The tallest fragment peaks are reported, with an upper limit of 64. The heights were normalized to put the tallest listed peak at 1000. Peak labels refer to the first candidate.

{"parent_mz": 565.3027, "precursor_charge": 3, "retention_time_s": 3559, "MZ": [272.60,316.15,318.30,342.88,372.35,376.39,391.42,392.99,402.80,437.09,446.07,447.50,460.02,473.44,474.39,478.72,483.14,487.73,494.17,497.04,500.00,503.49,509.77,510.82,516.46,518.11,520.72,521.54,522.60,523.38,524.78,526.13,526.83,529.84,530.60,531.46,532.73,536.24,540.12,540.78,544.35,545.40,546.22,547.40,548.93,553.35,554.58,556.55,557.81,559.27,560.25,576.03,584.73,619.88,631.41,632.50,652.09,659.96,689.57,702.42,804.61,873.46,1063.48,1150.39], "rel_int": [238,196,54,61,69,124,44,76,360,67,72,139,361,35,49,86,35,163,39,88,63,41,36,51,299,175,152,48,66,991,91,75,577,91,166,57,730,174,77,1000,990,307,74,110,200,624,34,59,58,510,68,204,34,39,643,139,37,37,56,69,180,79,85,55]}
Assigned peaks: 376.39 -> y1, 447.50 -> y2, 544.35 -> y3, 631.41 -> y4, 702.42 -> y5, 529.84 -> y9²⁺, 372.35 -> b2, 804.61 -> b6, 497.04 -> b8²⁺, 1063.48 -> b9, 576.03 -> b10²⁺, 659.96 -> b12²⁺, 487.73 -> b8-H2O²⁺, 523.38 -> b9-H2O²⁺, 526.83 -> b10-H3PO4²⁺, 532.73 -> p-H3PO4³⁺, 559.27 -> p-H2O³⁺, 545.40 -> y3+i, 632.50 -> y4+i
Peptide: (+229.16)-AAPS(+79.97)PASTASPAK(+229.16)
Confidence: highly likely
Close rivals: (+229.16)-AAPSPAS(+79.97)TASPAK(+229.16), less likely
These differ only in where the modification sits.
Modified residues: a TMT 6/10/11-plex tag on the N-terminus, phosphorylation on S4 and a TMT 6/10/11-plex tag on K13 | Chemical formula: C65[13C]8H123N16[15N]2O25P | Theoretical neutral mass: 1692.8853 Da | Mass error: +0.5 ppm | From protein: Clathrin coat assembly protein AP180 (Snap91, Q61548) | Species: Mus musculus | Measured neutral mass: 1692.886 Da | Termini: one end was not made by the enzyme | Residues whose order the peaks leave open: A1-A2, P3-S4, P5-A6, S7-T8

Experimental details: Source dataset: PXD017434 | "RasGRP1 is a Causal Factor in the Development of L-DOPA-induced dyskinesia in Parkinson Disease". The sample derives from Mus musculus. Conditions of this sample: material: striatum; treatment: L-DOPA; extract: phosphopeptide enrichment (Fe-NTA). Digest: trypsin. Spectra were acquired by CID fragmentation; the instrument was Orbitrap Fusion. The fragment scans are low resolution (about ±0.5 m/z).